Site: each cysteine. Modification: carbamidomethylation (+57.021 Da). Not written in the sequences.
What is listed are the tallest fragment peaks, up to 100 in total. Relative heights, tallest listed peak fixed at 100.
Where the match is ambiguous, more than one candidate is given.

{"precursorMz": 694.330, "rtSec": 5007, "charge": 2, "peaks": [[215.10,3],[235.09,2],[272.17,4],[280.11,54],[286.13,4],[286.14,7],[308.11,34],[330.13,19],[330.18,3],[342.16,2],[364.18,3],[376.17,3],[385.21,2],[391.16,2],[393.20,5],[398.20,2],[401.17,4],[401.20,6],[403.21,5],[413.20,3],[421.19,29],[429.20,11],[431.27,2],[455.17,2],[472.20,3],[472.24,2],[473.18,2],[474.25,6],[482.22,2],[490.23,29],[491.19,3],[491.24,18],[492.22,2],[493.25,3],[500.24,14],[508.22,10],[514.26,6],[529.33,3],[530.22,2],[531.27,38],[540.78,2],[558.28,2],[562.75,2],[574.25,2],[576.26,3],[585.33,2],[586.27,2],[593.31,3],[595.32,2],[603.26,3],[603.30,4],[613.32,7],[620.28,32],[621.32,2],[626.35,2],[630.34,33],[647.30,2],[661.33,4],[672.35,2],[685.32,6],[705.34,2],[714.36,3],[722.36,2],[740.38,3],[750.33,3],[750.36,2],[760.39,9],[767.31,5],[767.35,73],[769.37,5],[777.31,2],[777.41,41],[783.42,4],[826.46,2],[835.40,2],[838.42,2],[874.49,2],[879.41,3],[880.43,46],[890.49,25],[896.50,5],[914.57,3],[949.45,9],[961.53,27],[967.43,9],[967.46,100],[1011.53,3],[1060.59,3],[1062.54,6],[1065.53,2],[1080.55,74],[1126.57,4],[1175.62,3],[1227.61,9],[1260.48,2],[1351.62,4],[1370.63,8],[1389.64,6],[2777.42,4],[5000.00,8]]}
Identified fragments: y_4 at 491.24, y_5 +E at 620.28, y_6 +F at 767.35, y_7 +L at 880.43, y_8 +S at 967.46, y_9 +L at 1080.55, y_9(2+) at 540.78, y_10 +F at 1227.61, b_2 +CF at 308.11, b_3 +L at 421.19, b_4 +S at 508.22, y_5-NH3 at 603.26, y_6-NH3 at 750.33, y_8-H2O at 949.45, y_9-H2O at 1062.54, b_5-H2O at 603.30, b_6-H2O at 750.36, b_7-H2O at 879.41, a_2 at 280.11, a_3 at 393.20, precursor-H2O(2+) at 685.32, int(FEN) at 391.16
Match: CFLSLFENMAR
Est. probability: 0.99
Calculated mass: 1386.6424 Da; Share of listed intensity explained: 53%; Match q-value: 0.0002

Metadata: Sample source (organism): Adineta vaga. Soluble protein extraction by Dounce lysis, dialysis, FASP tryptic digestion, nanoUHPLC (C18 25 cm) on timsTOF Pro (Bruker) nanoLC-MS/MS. The proteins underwent trypsin digestion. The spectra were recorded on timsTOF Pro.